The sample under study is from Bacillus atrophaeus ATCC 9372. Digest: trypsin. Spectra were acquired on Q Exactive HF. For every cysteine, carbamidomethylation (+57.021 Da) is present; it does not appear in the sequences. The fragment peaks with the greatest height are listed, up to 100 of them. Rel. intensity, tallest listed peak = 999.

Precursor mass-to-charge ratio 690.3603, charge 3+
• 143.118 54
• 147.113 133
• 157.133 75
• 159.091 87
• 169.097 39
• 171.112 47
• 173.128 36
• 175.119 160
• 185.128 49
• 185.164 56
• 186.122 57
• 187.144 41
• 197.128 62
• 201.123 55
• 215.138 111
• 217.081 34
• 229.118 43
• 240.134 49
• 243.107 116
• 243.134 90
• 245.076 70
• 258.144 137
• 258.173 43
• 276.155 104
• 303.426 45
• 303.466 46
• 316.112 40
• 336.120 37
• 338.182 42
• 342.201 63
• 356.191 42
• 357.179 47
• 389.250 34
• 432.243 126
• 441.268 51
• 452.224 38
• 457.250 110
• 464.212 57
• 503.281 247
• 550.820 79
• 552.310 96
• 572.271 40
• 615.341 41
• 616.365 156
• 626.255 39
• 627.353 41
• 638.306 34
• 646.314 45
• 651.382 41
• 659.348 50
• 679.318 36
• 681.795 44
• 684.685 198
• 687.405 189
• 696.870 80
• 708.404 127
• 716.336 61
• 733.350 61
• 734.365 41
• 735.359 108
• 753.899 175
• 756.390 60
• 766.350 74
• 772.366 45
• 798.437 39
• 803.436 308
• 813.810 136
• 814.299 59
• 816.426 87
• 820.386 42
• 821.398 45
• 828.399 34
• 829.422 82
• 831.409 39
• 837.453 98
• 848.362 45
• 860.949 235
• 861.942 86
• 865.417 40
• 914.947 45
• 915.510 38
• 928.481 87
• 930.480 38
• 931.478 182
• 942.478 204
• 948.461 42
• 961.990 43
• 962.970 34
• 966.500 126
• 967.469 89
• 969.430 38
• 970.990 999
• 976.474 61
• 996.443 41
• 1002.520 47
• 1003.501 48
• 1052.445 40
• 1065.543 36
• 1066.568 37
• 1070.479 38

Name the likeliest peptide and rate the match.
KGYDVNYETLIEEIARR (0.99)

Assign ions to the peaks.
b(2)-NH3	169.10
y(1)	175.12
b(2)	186.12
y(4)++	258.17
internal-GYD	336.12
b(4)	464.21
y(9)++	550.82
y(10)++	615.34
y(5)-NH3	627.35
parent-NH3+++	684.69
y(11)++	696.87
y(12)++	753.90
y(6)-NH3	756.39
y(13)++	803.44
y(14)++	860.95
y(15)++	942.48
y(16)-H2O++	961.99
b(8)	969.43
y(16)++	970.99
b(9)	1070.48

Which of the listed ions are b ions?
b2, b4, b8 and b9.